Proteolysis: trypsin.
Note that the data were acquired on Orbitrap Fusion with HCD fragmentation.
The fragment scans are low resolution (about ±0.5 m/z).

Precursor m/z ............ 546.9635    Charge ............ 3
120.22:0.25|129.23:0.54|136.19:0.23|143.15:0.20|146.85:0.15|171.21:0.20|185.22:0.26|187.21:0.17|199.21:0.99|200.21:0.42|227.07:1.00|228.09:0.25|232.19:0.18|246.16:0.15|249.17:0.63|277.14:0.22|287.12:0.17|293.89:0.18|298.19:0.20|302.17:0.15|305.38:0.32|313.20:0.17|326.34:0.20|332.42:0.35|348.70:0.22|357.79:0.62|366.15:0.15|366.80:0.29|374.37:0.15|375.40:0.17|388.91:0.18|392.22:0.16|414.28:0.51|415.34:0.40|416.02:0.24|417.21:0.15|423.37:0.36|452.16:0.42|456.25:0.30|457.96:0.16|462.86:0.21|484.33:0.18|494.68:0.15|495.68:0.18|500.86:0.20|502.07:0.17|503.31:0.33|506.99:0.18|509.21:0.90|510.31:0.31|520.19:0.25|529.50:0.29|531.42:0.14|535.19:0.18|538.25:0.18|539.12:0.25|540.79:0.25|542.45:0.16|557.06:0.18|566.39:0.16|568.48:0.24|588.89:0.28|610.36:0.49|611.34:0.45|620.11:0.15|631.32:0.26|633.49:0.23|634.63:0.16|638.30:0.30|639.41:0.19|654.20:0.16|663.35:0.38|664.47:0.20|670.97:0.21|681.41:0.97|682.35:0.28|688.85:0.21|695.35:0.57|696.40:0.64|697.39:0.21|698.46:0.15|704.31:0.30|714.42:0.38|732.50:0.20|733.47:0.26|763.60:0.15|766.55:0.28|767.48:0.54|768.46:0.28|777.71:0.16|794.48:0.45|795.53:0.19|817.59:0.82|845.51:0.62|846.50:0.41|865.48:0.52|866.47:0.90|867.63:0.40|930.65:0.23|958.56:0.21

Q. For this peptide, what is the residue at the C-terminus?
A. R, arginine.

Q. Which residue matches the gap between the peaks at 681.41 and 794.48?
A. Between the peaks lies a gap of 113.07, matching leucine or isoleucine (L/I), for which the residue mass is 113.08.

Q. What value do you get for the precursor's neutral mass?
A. That works out to 1637.869 Da: (m/z − 1.00728) × 3.

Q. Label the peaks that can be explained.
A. y2 = 232.19, y4 = 452.16, y5 = 509.21, y6 = 610.36, y7 = 681.41, y8 = 794.48, b4 = 503.31, b5 = 631.32, b6 = 732.50, b6^2 = 366.80, b7 = 845.51, b7^2 = 423.37, b8 = 958.56, b6-H2O = 714.42, imm Y = 136.19, y5 13C = 510.31, y7 13C = 682.35, y8 13C = 795.53, b7 13C = 846.50

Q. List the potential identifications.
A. FRAQQTILATGGYGR (prob. 0.99)

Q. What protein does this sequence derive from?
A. Succinate dehydrogenase flavoprotein subunit (sdhA, Q84FZ3), residues 205 to 219 (not unique: other genes encoding it, 1).

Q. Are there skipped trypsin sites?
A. missed=1; after R2.

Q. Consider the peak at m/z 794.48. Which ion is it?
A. For m/z 794.48, the assignment is y8: the last 8 residues (LATGGYGR), charge 1+.